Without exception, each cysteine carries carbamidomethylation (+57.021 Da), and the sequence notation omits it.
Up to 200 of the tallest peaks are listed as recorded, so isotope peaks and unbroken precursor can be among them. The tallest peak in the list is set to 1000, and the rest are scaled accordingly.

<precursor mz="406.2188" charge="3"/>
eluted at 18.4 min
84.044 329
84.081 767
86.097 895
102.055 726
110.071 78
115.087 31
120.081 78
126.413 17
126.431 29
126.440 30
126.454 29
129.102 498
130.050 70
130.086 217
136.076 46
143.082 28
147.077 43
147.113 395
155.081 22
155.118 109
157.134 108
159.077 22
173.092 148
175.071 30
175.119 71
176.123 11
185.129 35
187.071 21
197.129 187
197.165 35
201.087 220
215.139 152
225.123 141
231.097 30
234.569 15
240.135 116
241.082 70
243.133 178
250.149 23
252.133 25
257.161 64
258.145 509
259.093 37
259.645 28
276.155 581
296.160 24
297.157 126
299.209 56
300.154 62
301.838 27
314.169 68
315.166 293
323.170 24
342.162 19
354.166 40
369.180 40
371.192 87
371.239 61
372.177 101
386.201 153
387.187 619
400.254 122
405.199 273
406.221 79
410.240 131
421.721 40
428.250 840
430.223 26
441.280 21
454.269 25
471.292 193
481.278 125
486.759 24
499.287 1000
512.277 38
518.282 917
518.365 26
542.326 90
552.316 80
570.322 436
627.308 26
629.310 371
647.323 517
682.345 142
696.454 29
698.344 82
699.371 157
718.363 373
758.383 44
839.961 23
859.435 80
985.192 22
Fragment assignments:
147.113  y1
276.155  y2
518.282  y4
259.645  y4(2+)
647.323  y5
718.363  y6
315.166  b3
428.250  b4
499.287  b5
250.149  b5(2+)
570.322  b6
699.371  b7
129.102  y1-H2O
130.086  y1-NH3
258.145  y2-H2O
387.187  y3-H2O
629.310  y5-H2O
386.201  y7-H2O(2+)
297.157  b3-H2O
410.240  b4-H2O
481.278  b5-H2O
552.316  b6-H2O
682.345  b7-NH3
400.254  a4
471.292  a5
542.326  a6
406.221  parent(3+)
115.087  int(AA-CO)
143.082  int(AA)
157.134  int(LA-CO)
159.077  int(GE-CO)
173.092  int(AE-CO)
185.129  int(LA)
187.071  int(GE)
201.087  int(AE)
215.139  int(EL-CO)
225.123  int(EL-H2O)
231.097  int(EE-CO)
241.082  int(EE-H2O)
243.133  int(EL)
259.093  int(EE)
296.160  int(ELA-H2O)
300.154  int(GEL)
314.169  int(ELA)
354.166  int(ELE-H2O)
371.192  int(GELA)
372.177  int(ELE)
84.044  E-H2O immonium
84.081  K-NH3 immonium
86.097  L/I immonium
102.055  E immonium
Candidate: KGELAAELEEK (very high)
Mods: none
Theoretical neutral mass: 1215.6347 Da
Share of listed intensity explained: 86%
Bond coverage: 7 of 10
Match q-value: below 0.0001
Source protein: Probable kinetochore protein NUF2 (SMACR_04675, A0A8S8ZVB7)
Location: 239-249
Species: Sordaria macrospora
Precursor neutral mass: 1215.635 Da

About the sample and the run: The material is from Sordaria macrospora. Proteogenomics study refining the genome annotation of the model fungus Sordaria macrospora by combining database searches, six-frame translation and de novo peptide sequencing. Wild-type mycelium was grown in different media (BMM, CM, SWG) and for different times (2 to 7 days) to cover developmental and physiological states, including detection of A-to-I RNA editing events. The sample: strain: R19027 (wild type); genotype: wild type; genome: PRJNA391581; material: mycelium; time: 7 days; medium: BMM liquid medium; method: trypsin digestion, pH 8. Digestion: trypsin.